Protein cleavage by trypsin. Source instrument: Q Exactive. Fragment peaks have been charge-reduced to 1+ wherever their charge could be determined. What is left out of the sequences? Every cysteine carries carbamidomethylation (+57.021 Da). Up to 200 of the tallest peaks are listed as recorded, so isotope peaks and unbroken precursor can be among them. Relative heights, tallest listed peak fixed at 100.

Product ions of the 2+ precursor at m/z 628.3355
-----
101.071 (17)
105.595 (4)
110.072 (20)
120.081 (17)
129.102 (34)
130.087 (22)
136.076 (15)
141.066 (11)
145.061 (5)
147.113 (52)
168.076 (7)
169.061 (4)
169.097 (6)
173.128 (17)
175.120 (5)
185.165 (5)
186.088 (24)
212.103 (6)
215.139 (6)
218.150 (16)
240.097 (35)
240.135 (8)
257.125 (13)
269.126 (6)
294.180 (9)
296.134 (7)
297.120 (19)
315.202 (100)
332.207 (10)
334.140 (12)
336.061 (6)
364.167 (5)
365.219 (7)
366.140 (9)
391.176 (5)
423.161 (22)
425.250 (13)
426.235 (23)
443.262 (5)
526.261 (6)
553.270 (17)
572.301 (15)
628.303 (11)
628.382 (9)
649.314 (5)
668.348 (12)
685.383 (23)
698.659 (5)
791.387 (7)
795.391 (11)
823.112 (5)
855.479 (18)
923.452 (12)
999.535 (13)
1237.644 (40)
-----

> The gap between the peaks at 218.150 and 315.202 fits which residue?
It works out to 97.052, which fits proline (P) (residue mass 97.053).

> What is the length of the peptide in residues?
A total of 13 residues.

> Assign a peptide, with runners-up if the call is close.
QGAGSGLLEQPAK [very high]

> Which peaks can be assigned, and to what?
147.113 [y1], 218.150 [y2], 315.202 [y3], 443.262 [y4], 572.301 [y5], 685.383 [y6], 855.479 [y8], 999.535 [y10], 186.088 [b2], 257.125 [b3], 129.102 [y1-H2O], 130.087 [y1-NH3], 425.250 [y4-H2O], 426.235 [y4-NH3], 668.348 [y6-NH3], 168.076 [b2-H2O], 169.061 [b2-NH3], 240.097 [b3-NH3], 296.134 [b4-H2O], 297.120 [b4-NH3], 553.270 [b7-H2O], 795.391 [b9-H2O], 923.452 [b10-H2O], 101.071 [a1], 145.061 [int GS], 169.097 [int PA]

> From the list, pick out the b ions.
b2 and b3.

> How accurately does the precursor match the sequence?
Since the calculated m/z is 628.3357, the error works out to -0.3 ppm.

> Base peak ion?
m/z 315.202 corresponds to y3, i.e. the last 3 residues (PAK), charge 1+.